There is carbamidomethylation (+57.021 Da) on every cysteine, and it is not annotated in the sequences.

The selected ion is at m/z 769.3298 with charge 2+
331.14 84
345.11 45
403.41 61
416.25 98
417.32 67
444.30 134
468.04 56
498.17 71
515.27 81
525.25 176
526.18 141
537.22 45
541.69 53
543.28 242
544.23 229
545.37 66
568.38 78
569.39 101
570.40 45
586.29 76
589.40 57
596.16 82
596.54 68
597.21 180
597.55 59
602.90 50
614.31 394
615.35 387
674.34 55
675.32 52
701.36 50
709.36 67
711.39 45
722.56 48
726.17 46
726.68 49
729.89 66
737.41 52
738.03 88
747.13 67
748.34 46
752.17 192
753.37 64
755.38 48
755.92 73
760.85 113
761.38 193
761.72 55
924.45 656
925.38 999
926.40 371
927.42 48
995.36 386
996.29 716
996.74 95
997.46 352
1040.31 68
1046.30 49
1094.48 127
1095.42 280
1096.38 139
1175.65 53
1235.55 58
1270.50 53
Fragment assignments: b4 = 331.14, a5 = 416.25, b5 = 444.30, y9^2 = 498.17, a6 = 515.27, b6-18 = 525.25, b6 = 543.28, a7 = 586.29, b7 = 614.31, b8 = 711.39, y8 = 924.45, y9 = 995.36, y10 = 1094.48
Interpretation: AGSDIVAPSDMM[Oxidation]DGR (confidence 0.45); AGSDIVAPSDM[Oxidation]MDGR (confidence 0.40)
Taxon: Prymnesium parvum
Neutral mass: 1536.645 Da

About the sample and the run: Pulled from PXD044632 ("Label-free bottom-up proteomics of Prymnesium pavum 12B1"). The sample analysed here came from Prymnesium parvum. Sample details: strain: 12B1; material: lyophilized cell pellet; extract: tryptic peptides (urea/SDS lysate). The proteins had been digested by trypsin. Instrument and fragmentation method: Orbitrap Fusion, CID. Fragments were measured at unit resolution, so match them within 0.5 m/z.